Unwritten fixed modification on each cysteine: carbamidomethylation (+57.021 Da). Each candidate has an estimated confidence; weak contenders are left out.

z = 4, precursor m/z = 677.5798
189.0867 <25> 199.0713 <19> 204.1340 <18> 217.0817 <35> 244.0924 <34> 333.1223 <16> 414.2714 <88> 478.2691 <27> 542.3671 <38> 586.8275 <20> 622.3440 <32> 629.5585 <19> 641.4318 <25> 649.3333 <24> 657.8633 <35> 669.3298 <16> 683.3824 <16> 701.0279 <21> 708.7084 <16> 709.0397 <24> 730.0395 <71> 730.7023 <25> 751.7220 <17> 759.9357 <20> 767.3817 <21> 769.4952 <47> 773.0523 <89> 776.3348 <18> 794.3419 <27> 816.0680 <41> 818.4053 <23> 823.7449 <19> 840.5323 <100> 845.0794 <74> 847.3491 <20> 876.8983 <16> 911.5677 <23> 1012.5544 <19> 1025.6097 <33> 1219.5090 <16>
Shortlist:
* SSSEESDSDREALAAM(+15.99)NAAQVKPLGK 99%
PTMs: oxidation on M16
Molecular formula: C109H183N33O45S
Calculated mass: 2706.2767 Da
Explained intensity: 70%
Backbone bonds with an ion: 16 of 25
Residues whose order the peaks leave open: D7-L13, P23-L24, G25-K26
Peaks accounted for:
840.53	y8
773.05	y22^3
414.27	y4
845.08	y24^3
730.04	y21^3
769.50	y7
816.07	y23^3
542.37	y5
657.86	y13^2
217.08	int SE
244.09	b3-H2O
1025.61	y10
622.34	y12^2
641.43	y6
189.09	int SE-CO
911.57	y9
701.03	y20^3
586.83	y11^2
199.07	int SE-H2O
204.13	y2
333.12	int AM(+15.99)N

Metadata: Derived from Homo sapiens. The protein sample was treated with trypsin for digestion. Fragmentation was carried out by HCD.